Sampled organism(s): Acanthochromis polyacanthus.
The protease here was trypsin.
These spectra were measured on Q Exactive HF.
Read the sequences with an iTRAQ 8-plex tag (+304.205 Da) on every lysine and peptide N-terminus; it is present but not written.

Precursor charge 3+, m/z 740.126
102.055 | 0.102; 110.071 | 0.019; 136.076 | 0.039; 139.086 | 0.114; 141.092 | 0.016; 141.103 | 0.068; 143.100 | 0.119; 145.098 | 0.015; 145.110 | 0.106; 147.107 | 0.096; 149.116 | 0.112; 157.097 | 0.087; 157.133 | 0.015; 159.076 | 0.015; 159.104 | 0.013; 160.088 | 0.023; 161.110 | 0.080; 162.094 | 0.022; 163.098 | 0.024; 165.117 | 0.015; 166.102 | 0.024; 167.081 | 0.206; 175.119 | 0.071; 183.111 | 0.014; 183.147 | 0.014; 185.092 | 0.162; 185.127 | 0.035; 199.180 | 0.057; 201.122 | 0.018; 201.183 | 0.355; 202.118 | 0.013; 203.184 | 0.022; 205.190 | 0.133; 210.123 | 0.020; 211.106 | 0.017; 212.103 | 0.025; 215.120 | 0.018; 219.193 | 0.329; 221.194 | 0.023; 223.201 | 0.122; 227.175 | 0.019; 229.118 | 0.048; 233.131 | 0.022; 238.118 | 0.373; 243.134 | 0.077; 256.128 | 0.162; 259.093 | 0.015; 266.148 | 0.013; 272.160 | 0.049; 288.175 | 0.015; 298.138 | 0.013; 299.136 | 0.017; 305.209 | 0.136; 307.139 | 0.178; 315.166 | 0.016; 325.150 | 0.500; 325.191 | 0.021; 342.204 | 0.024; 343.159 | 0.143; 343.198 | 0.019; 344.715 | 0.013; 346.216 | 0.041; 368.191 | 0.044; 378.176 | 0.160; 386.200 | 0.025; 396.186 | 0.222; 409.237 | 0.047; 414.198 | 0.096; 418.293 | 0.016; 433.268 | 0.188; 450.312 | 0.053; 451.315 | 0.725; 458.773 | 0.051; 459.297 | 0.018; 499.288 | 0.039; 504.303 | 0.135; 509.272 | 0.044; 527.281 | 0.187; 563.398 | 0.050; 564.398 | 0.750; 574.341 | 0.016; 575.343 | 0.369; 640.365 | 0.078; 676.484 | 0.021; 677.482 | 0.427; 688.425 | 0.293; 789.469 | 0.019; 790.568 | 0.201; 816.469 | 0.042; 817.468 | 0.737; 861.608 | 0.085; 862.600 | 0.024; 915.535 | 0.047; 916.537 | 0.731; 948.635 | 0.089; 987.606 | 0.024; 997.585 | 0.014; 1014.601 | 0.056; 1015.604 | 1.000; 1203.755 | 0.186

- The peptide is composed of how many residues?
  Number of residues: 16.

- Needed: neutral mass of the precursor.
  The expression (m/z − 1.00728) × 3 evaluates to 2217.356 Da.

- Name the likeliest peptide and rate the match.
  1) QAAIEVVPSASALIIK, high, 99%

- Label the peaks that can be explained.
  451.315 y1+, 564.398 y2+, 677.482 y3+, 790.568 y4+, 861.608 y5+, 948.635 y6+, 1203.755 y9+, 433.268 b1+, 504.303 b2+, 575.343 b3+, 688.425 b4+, 817.468 b5+, 916.537 b6+, 1015.604 b7+, 997.585 b7-H2O+, 789.469 a5+, 987.606 a7+, 157.097 internal-PS-CO, 157.133 internal-AI-CO, 159.076 internal-SA, 167.081 internal-PS-H2O, 185.092 internal-PS, 185.127 internal-AI, 199.180 internal-LI-CO, 201.122 internal-EV-CO, 211.106 internal-EV-H2O, 227.175 internal-LI, 229.118 internal-EV, 238.118 internal-PSA-H2O, 243.134 internal-IE, 256.128 internal-PSA, 272.160 internal-SAL, 343.159 internal-PSAS, 343.198 internal-ASAL, 414.198 internal-PSASA, 527.281 internal-PSASAL, 102.055 imm(E), 305.209 whole tag

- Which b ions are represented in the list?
  b1, b2, b3, b4, b5, b6 and b7.

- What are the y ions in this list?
  y1, y2, y3, y4, y5, y6 and y9.

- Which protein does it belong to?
  Ribosomal protein L12 (A0A3Q1G035), residues 68 to 83.

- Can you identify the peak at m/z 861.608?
  The signal at m/z 861.608 corresponds to y5+, namely the last 5 residues (ALIIK), charge 1+.